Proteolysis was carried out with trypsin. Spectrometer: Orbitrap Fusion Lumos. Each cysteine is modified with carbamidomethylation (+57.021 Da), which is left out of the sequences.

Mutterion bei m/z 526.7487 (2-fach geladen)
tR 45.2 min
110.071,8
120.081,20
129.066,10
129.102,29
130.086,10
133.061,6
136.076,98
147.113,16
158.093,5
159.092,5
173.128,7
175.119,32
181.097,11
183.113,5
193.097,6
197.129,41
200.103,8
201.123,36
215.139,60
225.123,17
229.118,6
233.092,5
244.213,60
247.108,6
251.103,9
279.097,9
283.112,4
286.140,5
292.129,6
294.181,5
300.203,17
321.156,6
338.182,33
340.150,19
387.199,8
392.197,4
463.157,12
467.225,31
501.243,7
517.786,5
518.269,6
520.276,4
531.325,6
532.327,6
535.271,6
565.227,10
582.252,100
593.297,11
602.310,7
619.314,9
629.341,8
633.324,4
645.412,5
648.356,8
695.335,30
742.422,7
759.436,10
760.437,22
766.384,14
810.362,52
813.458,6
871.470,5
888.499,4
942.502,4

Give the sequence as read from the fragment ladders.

From precursor m/z 526.7487 and charge 2+, the neutral mass comes to 1051.483 Da.

y series, C-terminal residue first, counted from water plus a proton (19.018):
y1 175.119: +156.101 = R
y2 338.182: +163.063 = Y
y3 467.225: +129.043 = E
y4 582.252: +115.027 = perhaps D
y5 695.335: +113.083 = L/I
y6 810.362: +115.027 = D
Gap from the last y ion to MH+: 242.13 = perhaps E + L/I, or K + N (order unknown)

Partial sequence: [242.13]DL[115.027]EYR. L is written for L/I.

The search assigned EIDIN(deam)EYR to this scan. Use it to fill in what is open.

- EI: calculated 242.127, observed 242.13
- N(deam): calculated 115.027, observed 115.027
Its calculated mass is 1051.482 Da, and the precursor gives 1051.483.

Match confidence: 99%
Annotated peaks:
- 136.076: imm. Y
- 158.093: y1-17
- 175.119: y1
- 201.123: int(ID-28)
- 215.139: a2
- 225.123: b2-18
- 229.118: int(ID)
- 321.156: y2-17
- 338.182: y2
- 340.150: b3-18
- 467.225: y3
- 565.227: y4-17
- 582.252: y4
- 695.335: y5
- 810.362: y6